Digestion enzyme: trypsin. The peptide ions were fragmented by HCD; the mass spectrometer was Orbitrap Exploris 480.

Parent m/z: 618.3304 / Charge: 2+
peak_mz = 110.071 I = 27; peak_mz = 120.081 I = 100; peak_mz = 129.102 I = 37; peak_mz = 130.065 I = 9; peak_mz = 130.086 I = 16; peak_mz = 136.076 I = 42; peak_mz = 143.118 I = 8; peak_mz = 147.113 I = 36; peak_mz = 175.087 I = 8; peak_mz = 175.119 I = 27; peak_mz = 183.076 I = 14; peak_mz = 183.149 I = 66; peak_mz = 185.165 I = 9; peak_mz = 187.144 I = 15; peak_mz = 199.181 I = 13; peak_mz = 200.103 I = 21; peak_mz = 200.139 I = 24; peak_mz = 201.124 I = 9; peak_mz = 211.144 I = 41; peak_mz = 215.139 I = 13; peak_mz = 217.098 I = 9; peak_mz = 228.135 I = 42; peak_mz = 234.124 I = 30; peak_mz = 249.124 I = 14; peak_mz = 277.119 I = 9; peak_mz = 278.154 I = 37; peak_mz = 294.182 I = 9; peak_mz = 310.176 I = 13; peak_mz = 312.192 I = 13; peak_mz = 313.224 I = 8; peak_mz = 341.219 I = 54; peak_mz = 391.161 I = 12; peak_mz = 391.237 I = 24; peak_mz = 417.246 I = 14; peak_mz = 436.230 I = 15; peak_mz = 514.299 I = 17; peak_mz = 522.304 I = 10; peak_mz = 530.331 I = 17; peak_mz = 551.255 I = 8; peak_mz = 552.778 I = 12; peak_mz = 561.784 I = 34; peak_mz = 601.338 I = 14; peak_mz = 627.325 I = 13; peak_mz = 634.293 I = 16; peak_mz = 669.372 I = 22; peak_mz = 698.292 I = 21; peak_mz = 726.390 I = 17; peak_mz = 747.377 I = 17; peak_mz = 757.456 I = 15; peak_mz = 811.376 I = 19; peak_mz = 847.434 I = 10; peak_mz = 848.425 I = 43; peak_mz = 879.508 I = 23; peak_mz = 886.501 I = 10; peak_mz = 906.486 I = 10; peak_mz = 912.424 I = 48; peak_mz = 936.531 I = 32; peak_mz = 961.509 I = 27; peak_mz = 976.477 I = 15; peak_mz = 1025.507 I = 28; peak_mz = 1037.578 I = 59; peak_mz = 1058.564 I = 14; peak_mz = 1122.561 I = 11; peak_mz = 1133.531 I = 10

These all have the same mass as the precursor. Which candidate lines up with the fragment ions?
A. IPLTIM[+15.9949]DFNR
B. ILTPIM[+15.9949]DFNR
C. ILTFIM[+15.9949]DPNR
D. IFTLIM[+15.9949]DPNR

Chosen: A (IPLTIM[+15.9949]DFNR). Number of matched b and y ions: 10 for A, 7 for B, 3 for C and 3 for D.

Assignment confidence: 90%
Assignments: 175.119: y1 | 436.230: y3 | 551.255: y4 | 698.292: y5 | 811.376: y6 | 912.424: y7 | 1025.507: y8 | 1122.561: y9 | 561.784: y9++ | 211.144: b2 | 634.293: y5-CH4SO | 747.377: y6-CH4SO | 848.425: y7-CH4SO | 961.509: y8-CH4SO | 1058.564: y9-CH4SO | 552.778: y9-H2O++ | 183.149: a2 | 294.182: int. PLT-H2O | 312.192: int. PLT | 120.081: imm. F
Likely also present: AQTGPIFLAYR (2+, m/z 618.84): 200.103: b2 | 522.304: y4 | 669.372: y5 | 879.508: y7 | 936.531: y8 | 1037.578: y9